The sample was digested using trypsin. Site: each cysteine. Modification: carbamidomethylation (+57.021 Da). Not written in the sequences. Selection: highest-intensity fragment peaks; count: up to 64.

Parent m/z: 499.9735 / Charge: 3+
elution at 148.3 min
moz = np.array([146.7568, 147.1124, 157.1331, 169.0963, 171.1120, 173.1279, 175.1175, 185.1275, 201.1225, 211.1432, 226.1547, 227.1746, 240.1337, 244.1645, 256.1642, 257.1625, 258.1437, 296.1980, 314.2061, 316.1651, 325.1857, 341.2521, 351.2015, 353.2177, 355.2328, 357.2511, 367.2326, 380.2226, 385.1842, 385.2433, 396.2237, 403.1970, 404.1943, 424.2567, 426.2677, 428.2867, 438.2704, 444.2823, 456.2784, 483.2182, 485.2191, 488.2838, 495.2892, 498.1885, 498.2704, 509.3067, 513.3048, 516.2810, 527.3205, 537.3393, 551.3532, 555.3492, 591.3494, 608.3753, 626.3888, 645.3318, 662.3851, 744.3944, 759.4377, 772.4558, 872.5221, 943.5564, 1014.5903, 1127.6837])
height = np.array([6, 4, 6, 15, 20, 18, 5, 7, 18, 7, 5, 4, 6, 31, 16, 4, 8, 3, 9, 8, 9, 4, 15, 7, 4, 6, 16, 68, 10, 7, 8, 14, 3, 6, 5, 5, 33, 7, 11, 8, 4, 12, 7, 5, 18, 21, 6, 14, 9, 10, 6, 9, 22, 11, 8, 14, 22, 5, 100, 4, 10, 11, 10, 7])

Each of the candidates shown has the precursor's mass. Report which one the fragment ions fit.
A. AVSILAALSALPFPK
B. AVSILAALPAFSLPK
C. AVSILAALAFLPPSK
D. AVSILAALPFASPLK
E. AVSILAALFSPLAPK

Answer: B, AVSILAALPAFSLPK.

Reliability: very strong
Annotated peaks: y1 at 147.1124, internal LA-CO at 157.1331, internal PA at 169.0963, b2 at 171.1120, internal SI-CO at 173.1279, internal LA at 185.1275, internal SI at 201.1225, internal LP at 211.1432, y2-H2O at 226.1547, internal IL at 227.1746, b3-H2O at 240.1337, y2 at 244.1645, internal LAA at 256.1642, b3 at 258.1437, internal SIL-H2O at 296.1980, internal SIL at 314.2061, internal PAF at 316.1651, b4-H2O at 353.2177, y3 at 357.2511, y7++ at 380.2226, internal SILA at 385.2433, internal PAFS at 403.1970, y4-H2O at 426.2677, y4 at 444.2823, internal PAFSL at 516.2810, b6-H2O at 537.3393, b6 at 555.3492, y5 at 591.3494, b7-H2O at 608.3753, b7 at 626.3888, y6 at 662.3851, y7 at 759.4377, y8 at 872.5221, y9 at 943.5564, y10 at 1014.5903, y11 at 1127.6837